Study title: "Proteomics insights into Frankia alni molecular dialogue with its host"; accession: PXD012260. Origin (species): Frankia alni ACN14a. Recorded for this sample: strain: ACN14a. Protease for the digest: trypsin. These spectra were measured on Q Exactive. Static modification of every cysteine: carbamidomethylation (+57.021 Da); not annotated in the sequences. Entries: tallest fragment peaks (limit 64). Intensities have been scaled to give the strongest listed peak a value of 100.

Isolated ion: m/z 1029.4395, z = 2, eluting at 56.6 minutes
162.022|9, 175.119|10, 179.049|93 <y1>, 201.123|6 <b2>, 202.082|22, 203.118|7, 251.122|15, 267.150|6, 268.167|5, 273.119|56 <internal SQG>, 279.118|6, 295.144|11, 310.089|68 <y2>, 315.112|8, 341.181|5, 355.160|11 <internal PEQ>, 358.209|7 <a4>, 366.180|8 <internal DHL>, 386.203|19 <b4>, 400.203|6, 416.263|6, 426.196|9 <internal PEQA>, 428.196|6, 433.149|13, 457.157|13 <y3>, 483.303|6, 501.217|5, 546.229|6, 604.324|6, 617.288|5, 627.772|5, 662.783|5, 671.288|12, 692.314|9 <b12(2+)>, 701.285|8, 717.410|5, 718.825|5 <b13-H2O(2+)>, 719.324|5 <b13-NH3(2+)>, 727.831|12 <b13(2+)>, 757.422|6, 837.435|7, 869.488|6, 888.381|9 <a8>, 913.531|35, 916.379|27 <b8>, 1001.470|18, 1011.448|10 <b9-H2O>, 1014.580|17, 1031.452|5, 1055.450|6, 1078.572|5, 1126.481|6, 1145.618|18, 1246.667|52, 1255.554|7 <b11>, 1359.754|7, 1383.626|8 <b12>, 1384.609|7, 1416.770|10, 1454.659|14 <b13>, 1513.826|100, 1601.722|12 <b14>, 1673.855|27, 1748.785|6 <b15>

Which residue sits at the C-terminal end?
The residue is cysteine (C).

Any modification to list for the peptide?
Modifications to report: none.

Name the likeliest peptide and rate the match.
{"LSQGDYDHLPEQAFFMC": "almost certain"}